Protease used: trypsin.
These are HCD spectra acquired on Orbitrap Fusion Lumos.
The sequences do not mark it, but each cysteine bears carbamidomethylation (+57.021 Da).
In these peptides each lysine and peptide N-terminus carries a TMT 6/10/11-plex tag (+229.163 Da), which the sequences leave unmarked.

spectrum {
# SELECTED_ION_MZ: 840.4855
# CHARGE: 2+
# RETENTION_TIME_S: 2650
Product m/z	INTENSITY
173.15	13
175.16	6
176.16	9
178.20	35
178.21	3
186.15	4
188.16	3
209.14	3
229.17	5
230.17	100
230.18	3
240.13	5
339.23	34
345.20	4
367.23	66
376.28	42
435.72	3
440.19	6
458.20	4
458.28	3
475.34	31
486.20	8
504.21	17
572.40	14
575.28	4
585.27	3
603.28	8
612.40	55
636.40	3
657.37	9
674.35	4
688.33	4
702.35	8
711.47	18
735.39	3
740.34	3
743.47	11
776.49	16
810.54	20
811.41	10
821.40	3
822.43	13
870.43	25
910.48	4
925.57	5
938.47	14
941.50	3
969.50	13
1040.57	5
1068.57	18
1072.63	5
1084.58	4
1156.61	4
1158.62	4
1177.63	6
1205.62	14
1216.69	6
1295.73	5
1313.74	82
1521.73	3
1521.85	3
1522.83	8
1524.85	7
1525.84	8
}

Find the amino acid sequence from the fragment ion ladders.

The precursor m/z of 840.4855 at charge 2+ translates to a neutral mass of 1678.956 Da.

y series, reading in from the C-terminus, initial value water plus a proton (19.018):
y1 376.28: +357.26 = K(+229.16)
y2 475.34: +99.06 = V
y3 612.40: +137.06 = H
y4 711.47: +99.07 = V
y5 810.54: +99.07 = V
y6 925.57: +115.03 = D
y7 1072.63: +147.06 = F
y9 1216.69: +144.06 = tentatively G + S, order unknown
y10 1313.74: +97.05 = P
Interval from the last y ion to the full peptide (MH+): 366.22 = H with the terminal +229.16

b series, reading in from the N-terminus, initial value a proton (1.007):
b1 367.23: +366.22 = H with the terminal +229.16
b(n) 870.43: +503.20 = an open gap
b(n) 969.50: +99.07 = V
b(n) 1068.57: +99.07 = V
b(n) 1205.62: +137.05 = H
End of the b ladder to MH+ - H2O: 456.33 = tentatively K(+229.16) + V, order unknown

Together the steps give HP[144.06 Da]FDVVHVK, with each open stretch written as its mass.

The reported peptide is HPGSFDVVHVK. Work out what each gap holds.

144.06 Da is GS, whose residues add up to 144.053.
Total: 1678.956 Da calculated, 1678.956 Da from the precursor.

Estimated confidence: very high
Peak labels: 376.28 -> y1 | 475.34 -> y2 | 612.40 -> y3 | 711.47 -> y4 | 810.54 -> y5 | 925.57 -> y6 | 1072.63 -> y7 | 1216.69 -> y9 | 1313.74 -> y10 | 657.37 -> y10(2+) | 367.23 -> b1 | 870.43 -> b6 | 435.72 -> b6(2+) | 969.50 -> b7 | 1068.57 -> b8 | 1205.62 -> b9 | 1295.73 -> y10-H2O | 339.23 -> a1 | 1040.57 -> a8 | 1177.63 -> a9 | 504.21 -> PGSFD internal | 603.28 -> PGSFDV internal | 230.17 -> whole tag